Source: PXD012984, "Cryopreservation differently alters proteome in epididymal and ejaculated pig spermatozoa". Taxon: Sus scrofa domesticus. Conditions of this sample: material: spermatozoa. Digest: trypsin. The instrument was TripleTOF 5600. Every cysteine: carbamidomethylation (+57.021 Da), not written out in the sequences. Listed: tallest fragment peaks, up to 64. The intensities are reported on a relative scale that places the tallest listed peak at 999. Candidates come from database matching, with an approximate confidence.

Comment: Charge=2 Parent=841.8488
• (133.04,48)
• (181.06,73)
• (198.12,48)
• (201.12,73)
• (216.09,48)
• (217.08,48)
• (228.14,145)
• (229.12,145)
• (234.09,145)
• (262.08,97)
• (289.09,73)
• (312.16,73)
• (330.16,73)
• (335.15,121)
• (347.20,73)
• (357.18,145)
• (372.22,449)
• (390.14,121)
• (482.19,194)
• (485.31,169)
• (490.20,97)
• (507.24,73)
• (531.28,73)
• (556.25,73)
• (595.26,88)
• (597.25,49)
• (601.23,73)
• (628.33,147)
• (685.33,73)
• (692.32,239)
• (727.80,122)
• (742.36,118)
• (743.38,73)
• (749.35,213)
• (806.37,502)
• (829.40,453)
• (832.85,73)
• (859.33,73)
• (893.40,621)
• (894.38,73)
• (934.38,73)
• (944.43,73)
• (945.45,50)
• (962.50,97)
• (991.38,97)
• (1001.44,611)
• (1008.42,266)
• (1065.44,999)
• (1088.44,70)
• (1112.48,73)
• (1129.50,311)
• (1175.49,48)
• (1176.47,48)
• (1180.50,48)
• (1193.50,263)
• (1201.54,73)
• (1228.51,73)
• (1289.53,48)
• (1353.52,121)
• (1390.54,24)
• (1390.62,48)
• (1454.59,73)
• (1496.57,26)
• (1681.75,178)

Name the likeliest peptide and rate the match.
IDTCQGDSGGPLM[Oxidation]CR
Confidence: 99%
Alternative assignments: none found

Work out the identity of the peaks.
mz,ion
133.04,imm. C(cam)
229.12,b2
289.09,int(CQ)
330.16,b3
335.15,y2
482.19,y3
490.20,b4
595.26,y4
597.25,y11++
601.23,b5-NH3
692.32,y5
727.80,y13++
749.35,y6
806.37,y7
829.40,y8-CH4SO
832.85,parent-H2O++
859.33,b8-H2O
893.40,y8
944.43,y9-CH4SO
991.38,b10
1001.44,y10-CH4SO
1008.42,y9
1065.44,y10
1088.44,b11
1129.50,y11-CH4SO
1175.49,y11-H2O
1176.47,y11-NH3
1193.50,y11
1289.53,y12-CH4SO
1353.52,y12
1454.59,y13

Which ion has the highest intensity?
m/z: 1065.44 | Ion: y10 | Description: the last 10 residues (GDSGGPLMCR), charge 1+